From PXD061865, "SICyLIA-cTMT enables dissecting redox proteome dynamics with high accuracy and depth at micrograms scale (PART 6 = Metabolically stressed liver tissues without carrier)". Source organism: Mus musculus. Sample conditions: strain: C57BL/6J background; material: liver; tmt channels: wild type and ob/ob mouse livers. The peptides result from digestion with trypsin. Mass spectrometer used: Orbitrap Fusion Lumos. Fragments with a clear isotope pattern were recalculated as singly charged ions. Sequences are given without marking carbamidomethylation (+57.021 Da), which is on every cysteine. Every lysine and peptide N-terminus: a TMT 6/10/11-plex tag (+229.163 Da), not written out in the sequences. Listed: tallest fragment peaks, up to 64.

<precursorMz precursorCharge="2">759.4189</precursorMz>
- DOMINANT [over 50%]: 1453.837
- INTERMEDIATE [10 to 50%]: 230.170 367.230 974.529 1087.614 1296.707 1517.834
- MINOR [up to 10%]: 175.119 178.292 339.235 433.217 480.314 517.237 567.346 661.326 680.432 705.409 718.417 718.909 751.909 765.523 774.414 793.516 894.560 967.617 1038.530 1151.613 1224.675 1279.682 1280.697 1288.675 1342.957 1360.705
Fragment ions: 175.12 [y1]; 1038.53 [y9]; 1151.61 [y10]; 367.23 [b1]; 480.31 [b2]; 567.35 [b3]; 680.43 [b4]; 793.52 [b5]; 894.56 [b6]; 661.33 [y6-64]; 774.41 [y7-64]; 974.53 [y9-64]; 1087.61 [y10-64]; 339.24 [a1]; 765.52 [a5]; 1517.83 [prec]; 230.17 [tag ion]
Suggested sequence: HLSLLTTM(ox)SNR - very high, 99%
Mods: oxidation on M8
Chemical formula: C61[13C]4H113N18[15N]O20S
Explained intensity: 40%
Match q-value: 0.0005
Species: Mus musculus
Observed mass: 1516.823 Da
Residues the ladder does not order: T7-N10